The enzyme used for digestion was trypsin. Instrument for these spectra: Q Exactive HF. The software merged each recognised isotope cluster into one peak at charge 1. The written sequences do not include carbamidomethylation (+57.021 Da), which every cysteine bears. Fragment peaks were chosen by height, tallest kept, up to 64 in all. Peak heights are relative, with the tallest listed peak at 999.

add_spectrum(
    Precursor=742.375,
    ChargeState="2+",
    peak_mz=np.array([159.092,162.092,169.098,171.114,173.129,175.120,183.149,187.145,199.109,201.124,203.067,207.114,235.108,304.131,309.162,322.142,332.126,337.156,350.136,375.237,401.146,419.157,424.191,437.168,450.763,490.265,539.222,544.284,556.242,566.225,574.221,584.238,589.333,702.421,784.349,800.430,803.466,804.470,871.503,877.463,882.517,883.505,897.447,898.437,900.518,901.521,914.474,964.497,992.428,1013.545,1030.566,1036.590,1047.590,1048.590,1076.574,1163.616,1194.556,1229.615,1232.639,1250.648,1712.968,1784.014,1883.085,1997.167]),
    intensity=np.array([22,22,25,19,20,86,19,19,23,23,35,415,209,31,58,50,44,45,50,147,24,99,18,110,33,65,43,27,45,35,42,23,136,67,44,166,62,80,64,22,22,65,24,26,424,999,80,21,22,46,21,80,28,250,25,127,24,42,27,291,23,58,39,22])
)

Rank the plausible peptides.
SFSDFPTIVDSIR - very high

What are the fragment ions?
171.114 → int. PT-CO
173.129 → int. SI-CO
175.120 → y1
199.109 → int. PT
201.124 → int. SI
203.067 → int. SD
207.114 → a2
235.108 → b2
304.131 → b3-H2O
322.142 → b3
332.126 → int. FSD-H2O
350.136 → int. FSD
375.237 → y3
419.157 → b4-H2O
437.168 → b4
450.763 → y8^2+
490.265 → y4
556.242 → a5
566.225 → b5-H2O
584.238 → b5
589.333 → y5
702.421 → y6
803.466 → y7
882.517 → y8-H2O
900.518 → y8
1030.566 → y9-NH3
1047.590 → y9

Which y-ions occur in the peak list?
y1, y3, y4, y5, y6, y7, y8 and y9.

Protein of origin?
Polyketide biosynthesis zinc-dependent hydrolase BaeB (baeB, A0ABY3Z6X9), residues 163 to 175.

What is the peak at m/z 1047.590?
m/z 1047.590 = y9; the last 9 residues (FPTIVDSIR), charge 1+.